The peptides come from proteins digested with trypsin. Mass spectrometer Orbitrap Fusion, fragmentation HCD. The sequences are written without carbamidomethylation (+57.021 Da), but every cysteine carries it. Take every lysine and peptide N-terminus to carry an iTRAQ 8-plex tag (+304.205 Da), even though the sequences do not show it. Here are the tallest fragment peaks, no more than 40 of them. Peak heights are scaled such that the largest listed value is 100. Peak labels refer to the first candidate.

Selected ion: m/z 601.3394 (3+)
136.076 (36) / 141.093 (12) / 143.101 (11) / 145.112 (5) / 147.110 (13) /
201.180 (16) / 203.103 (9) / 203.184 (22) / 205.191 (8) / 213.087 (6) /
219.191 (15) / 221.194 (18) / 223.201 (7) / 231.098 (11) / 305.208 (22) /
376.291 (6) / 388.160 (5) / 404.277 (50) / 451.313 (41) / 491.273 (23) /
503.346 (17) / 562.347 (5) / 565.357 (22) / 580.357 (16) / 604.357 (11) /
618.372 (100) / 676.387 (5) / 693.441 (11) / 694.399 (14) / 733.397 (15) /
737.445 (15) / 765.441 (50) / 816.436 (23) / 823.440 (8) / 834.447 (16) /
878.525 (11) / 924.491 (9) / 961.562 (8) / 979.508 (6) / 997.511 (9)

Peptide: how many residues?
10 residues.

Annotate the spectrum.
y1 (451.31) | y2 (565.36) | y3 (694.40) | y4 (823.44) | y5 (924.49) | b1 (404.28) | b2 (503.35) | b3 (618.37) | b4 (765.44) | b5 (878.53) | y3-18 (676.39) | b6-18 (961.56) | a4 (737.45) | internal TE-28 (203.10) | internal TE-18 (213.09) | internal TE (231.10) | intact tag (305.21)

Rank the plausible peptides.
VVDFLTEENK
Estimated probability: 99%
Also possible: nothing close

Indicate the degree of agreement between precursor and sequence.
Error -6.6 ppm vs. calculated m/z 601.3434.

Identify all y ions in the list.
y1, y2, y3, y4 and y5.

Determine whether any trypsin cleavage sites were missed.
There are none.